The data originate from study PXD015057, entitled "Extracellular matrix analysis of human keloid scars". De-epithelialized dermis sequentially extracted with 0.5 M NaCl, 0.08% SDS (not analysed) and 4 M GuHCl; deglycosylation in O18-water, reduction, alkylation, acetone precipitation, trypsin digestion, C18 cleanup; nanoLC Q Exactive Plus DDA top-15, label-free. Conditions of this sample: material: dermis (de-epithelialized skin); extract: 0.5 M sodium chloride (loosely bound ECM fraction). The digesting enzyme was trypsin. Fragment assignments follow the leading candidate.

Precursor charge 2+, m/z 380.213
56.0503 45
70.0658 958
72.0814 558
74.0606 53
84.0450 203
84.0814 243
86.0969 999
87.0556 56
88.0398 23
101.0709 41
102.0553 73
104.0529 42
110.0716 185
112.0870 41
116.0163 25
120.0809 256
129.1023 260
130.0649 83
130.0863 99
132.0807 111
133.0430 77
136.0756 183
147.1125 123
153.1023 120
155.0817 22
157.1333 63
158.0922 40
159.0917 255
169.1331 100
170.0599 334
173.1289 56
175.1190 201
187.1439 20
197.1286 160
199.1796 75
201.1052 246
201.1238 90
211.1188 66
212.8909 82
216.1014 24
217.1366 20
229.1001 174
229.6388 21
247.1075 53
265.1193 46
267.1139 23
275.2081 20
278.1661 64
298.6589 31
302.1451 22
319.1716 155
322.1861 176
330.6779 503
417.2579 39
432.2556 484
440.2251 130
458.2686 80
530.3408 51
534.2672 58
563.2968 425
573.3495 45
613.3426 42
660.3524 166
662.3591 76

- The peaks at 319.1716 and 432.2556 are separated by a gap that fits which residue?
  The residue mass of leucine or isoleucine (L/I) is 113.0841, which matches the gap of 113.0840.

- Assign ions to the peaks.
  175.1190 y1
319.1716 y3
432.2556 y4
563.2968 y5
660.3524 y6
330.6779 y6(2+)
197.1286 b2
158.0922 y1-NH3
302.1451 y3-NH3
169.1331 a2
173.1289 int. IS-CO
201.1052 int. PM-CO
201.1238 int. IS
229.1001 int. PM
70.0658 immonium P
72.0814 immonium V
86.0969 immonium L/I
104.0529 immonium M
112.0870 immonium R-NH3

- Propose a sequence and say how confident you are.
  VPMISGR [99%]

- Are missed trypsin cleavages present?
  Count: 0.